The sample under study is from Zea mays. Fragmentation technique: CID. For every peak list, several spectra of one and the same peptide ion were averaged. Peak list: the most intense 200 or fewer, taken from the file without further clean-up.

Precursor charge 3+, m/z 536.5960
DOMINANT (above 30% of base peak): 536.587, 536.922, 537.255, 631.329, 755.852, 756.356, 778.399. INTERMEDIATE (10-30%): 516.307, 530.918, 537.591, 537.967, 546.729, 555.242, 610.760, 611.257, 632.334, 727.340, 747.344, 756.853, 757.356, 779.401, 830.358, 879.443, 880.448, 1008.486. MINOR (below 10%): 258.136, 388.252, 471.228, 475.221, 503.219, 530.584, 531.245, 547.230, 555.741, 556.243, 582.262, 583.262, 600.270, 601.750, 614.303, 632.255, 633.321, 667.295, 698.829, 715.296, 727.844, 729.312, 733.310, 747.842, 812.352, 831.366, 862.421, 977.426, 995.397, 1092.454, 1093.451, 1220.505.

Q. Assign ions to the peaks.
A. y3 (388.252) | y4 (516.307) | y5 (631.329) | y6 (778.399) | y7 (879.443) | y8 (1008.486) | y10^2 (633.321) | y11^2 (698.829) | y12^2 (727.340) | y13^2 (755.852) | b5 (471.228) | b6 (600.270) | b7 (729.312) | b8 (830.358) | b9 (977.426) | b10 (1092.454) | b10^2 (546.729) | b11 (1220.505) | b11^2 (610.760) | b12^2 (667.295) | y2-NH3 (258.136) | y5-NH3 (614.303) | y7-NH3 (862.421) | y13-NH3^2 (747.344) | b6-H2O (582.262) | b8-H2O (812.352) | b11-H2O^2 (601.750) | precursor-H2O^3 (530.584) | precursor-NH3^3 (530.918) | precursor^3 (536.587) | precursor-NH3^3 M+1 (531.245) | precursor^3 M+1 (536.922) | precursor^3 M+2 (537.255) | precursor^3 M+3 (537.591) | b10^2 M+1 (547.230) | b6-H2O M+1 (583.262) | b11^2 M+1 (611.257) | y5 M+1 (632.334) | y12^2 M+1 (727.844) | y13-NH3^2 M+1 (747.842) | y13^2 M+1 (756.356) | y13^2 M+2 (756.853) | y13^2 M+3 (757.356) | y6 M+1 (779.401) | b8 M+1 (831.366) | y7 M+1 (880.448) | b10 M+1 (1093.451)

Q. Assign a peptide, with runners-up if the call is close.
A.
1. PGGMKEETFDQLQK | firm